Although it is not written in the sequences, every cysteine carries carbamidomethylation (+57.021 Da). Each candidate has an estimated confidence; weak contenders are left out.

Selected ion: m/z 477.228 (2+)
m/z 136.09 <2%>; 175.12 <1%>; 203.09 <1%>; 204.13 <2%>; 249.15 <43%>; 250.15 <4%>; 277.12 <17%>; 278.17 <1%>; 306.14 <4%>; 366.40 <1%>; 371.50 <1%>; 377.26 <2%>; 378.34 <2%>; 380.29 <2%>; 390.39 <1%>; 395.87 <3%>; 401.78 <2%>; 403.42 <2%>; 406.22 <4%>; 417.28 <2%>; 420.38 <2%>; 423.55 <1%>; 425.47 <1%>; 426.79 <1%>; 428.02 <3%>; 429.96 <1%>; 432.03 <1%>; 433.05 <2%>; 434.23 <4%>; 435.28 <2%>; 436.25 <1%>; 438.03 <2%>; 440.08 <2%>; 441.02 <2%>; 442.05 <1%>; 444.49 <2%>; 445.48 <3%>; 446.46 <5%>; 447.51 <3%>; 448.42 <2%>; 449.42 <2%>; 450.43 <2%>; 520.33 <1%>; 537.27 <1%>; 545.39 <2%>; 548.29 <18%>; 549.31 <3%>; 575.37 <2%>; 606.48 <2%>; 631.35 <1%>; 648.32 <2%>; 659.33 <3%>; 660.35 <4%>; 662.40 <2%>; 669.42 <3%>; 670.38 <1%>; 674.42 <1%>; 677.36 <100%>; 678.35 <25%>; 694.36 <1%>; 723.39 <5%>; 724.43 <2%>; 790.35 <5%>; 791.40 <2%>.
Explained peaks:
m/z 306.14: y2 +MR
m/z 434.23: y3 +Q
m/z 548.29: y4 +N
m/z 677.36: y5 +E
m/z 790.35: y6 +I
m/z 395.87: y6²⁺
m/z 277.12: b2 +YI
m/z 406.22: b3 +E
m/z 648.32: b5 +NQ
m/z 659.33: y5-H2O
m/z 660.35: y5-NH3
m/z 249.15: a2
m/z 435.28: y3 isotope
m/z 549.31: y4 isotope
m/z 678.35: y5 isotope
m/z 791.40: y6 isotope
Peptide candidates:
* YIENQMR	99%
Chemical formula: C40H64N12O13S
Monoisotopic mass: 952.4437 Da
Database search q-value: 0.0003
Source protein: GTPase Der (der, Q601X6)
Location: 407-413
Taxon: Mesomycoplasma hyopneumoniae
Order taken from the database: M6-R7

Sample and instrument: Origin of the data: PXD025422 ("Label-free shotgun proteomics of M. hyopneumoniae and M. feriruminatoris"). Organisms in this study: Mesomycoplasma hyopneumoniae 232 and Mycoplasma feriruminatoris. The sample: strain: 232; material: cells; medium: Hayflick medium without glucose with 0.5% sodium pyruvate; time: 48 h growth. The enzyme used for digestion was trypsin. Acquisition details: instrument LTQ Orbitrap Velos, fragmentation CID. Expect fragment mass errors of up to 0.5 m/z.